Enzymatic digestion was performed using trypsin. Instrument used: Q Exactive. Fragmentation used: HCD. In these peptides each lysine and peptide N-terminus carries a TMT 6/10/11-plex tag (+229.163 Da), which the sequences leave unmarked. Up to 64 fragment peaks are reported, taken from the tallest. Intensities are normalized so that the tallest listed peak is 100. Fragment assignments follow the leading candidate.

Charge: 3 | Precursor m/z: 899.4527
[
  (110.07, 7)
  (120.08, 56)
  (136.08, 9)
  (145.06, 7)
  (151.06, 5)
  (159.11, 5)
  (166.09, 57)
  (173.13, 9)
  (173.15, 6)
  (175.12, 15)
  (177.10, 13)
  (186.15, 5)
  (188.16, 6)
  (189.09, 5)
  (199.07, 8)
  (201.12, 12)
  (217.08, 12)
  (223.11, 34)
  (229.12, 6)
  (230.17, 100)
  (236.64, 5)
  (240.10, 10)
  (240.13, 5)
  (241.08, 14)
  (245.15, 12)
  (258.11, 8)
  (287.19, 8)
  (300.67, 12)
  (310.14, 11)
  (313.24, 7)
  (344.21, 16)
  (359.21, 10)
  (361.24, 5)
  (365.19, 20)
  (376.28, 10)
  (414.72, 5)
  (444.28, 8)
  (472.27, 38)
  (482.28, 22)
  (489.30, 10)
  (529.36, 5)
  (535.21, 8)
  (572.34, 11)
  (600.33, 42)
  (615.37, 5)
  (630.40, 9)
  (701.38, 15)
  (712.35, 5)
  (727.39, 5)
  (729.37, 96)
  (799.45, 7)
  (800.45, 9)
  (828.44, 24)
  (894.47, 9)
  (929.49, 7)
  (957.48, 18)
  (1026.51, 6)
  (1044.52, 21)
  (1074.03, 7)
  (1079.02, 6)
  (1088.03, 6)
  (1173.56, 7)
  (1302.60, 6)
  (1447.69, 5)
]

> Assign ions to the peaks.
230.17 is intact tag; 729.37 is b5; 166.09 is y1; 120.08 is imm F; 600.33 is b4; 472.27 is b3; 223.11 is y2; 828.44 is b6; 1044.52 is b8; 957.48 is b7; 344.21 is b2; 701.38 is a5; 201.12 is LS internal; 217.08 is ES internal; 572.34 is a4; 310.14 is y3; 240.10 is QE-H2O internal; 894.47 is b12²⁺; 800.45 is a6; 173.13 is LS-CO internal; 444.28 is a3; 258.11 is QE internal; 199.07 is ES-H2O internal; 287.19 is b1; 1173.56 is b9; 145.06 is SG internal; 929.49 is a7; 229.12 is EV internal; 1026.51 is b8-H2O; 1302.60 is b10; 1088.03 is b16²⁺; 1079.02 is b16-H2O²⁺; 189.09 is ES-CO internal; 615.37 is EQK internal; 712.35 is b5-NH3

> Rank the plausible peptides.
GGQQEVESEEQKEGNSVLSGF, 0.99

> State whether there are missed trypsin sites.
Yes; the enzyme missed 1, after K12.

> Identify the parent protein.
Cupin type-1 domain-containing protein (KIW84_061704, A0A9D4W4Y0, Pisum sativum), residues 220 to 240.